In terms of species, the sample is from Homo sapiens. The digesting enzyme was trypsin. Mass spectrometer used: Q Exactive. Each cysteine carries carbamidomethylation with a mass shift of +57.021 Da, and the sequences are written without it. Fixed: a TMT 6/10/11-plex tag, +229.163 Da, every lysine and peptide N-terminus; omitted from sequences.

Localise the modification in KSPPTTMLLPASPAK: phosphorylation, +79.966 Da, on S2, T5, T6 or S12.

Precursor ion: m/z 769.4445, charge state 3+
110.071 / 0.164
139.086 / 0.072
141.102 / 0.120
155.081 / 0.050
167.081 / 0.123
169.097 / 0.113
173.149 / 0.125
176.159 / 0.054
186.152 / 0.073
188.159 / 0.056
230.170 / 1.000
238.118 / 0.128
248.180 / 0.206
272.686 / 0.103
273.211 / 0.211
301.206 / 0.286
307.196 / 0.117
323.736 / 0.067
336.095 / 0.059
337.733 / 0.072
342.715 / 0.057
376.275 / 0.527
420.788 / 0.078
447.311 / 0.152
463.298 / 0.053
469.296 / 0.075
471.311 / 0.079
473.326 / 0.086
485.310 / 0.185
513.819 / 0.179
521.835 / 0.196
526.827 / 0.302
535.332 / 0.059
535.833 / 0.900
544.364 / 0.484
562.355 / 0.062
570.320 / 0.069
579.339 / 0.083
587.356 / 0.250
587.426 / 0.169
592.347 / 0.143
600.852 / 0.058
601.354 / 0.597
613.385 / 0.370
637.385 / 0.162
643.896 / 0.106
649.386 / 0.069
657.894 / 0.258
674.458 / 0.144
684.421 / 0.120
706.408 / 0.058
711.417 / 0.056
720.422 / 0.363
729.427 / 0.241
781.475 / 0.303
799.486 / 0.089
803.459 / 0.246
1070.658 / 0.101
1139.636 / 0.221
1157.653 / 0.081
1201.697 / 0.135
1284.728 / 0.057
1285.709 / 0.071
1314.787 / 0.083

Modification at S12 explains b6++ at 535.833, b7++ at 601.354 and b8++ at 657.894; modification at T6 does not. b6++ at 535.833, b7++ at 601.354 and b8++ at 657.894 will fit S12 but will not fit T5. The observation of b6++ at 535.833, b7++ at 601.354 and b8++ at 657.894 is consistent with S12 and inconsistent with S2. The answer is S12, corresponding to KSPPTTMLLPAS[+79.9663]PAK.

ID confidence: near certain, 99%
Fragment ions: y1 at 376.275; y2 at 447.311; y3 at 544.364; y3++ at 272.686; b1 at 587.426; b2 at 674.458; b2++ at 337.733; b5++ at 485.310; b6 at 1070.658; b6++ at 535.833; b7 at 1201.697; b7++ at 601.354; b8 at 1314.787; b8++ at 657.894; y4-H3PO4 at 613.385; y4-H3PO4++ at 307.196; y5-H3PO4 at 684.421; y5-H3PO4++ at 342.715; y6-H3PO4 at 781.475; b6-H2O++ at 526.827; b7-H2O++ at 592.347; b8-NH3++ at 649.386; internal-PA-CO at 141.102; internal-PA at 169.097; internal-PAS[+79.9663] at 336.095; cleaved tag at 230.170